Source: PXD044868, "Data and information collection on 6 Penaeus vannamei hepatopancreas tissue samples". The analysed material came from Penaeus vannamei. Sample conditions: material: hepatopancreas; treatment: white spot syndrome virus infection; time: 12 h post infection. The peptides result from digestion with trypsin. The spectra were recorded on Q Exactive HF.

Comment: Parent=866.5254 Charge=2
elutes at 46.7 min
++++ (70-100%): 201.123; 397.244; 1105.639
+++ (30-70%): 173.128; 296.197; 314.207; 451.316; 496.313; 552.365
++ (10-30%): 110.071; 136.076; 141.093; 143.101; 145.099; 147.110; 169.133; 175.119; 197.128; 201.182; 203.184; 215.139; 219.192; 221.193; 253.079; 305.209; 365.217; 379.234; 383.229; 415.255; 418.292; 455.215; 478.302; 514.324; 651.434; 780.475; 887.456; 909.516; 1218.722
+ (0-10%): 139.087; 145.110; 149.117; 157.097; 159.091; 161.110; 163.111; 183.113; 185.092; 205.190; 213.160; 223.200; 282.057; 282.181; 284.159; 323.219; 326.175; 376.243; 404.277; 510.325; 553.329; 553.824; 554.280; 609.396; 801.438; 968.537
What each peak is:
- internal-PV-CO, 169.133
- a2, 173.128
- b2-H2O, 183.113
- internal-PV, 197.128
- b2, 201.123
- internal-VI, 213.160
- internal-IT, 215.139
- b3-H2O, 296.197
- b3, 314.207
- b4-H2O, 397.244
- b4, 415.255
- y1, 451.316
- internal-PVEE, 455.215
- b5-H2O, 496.313
- b5, 514.324
- y2, 552.365
- internal-PVEEV, 554.280
- b6-H2O, 609.396
- y3, 651.434
- y4, 780.475
- y5, 909.516
- y7, 1105.639
- y8, 1218.722
Assignment: TVITVLPVEEVTK[iTRAQ8plex]
P(correct): 99%
Mods: an iTRAQ 8-plex tag on K13 | Error: +1.5 ppm | Intensity explained: 60% | Bond coverage: 10 of 12 | Source protein: Proteasome subunit alpha type (C7M84_016797, A0A423SM29) | Residues: 224-236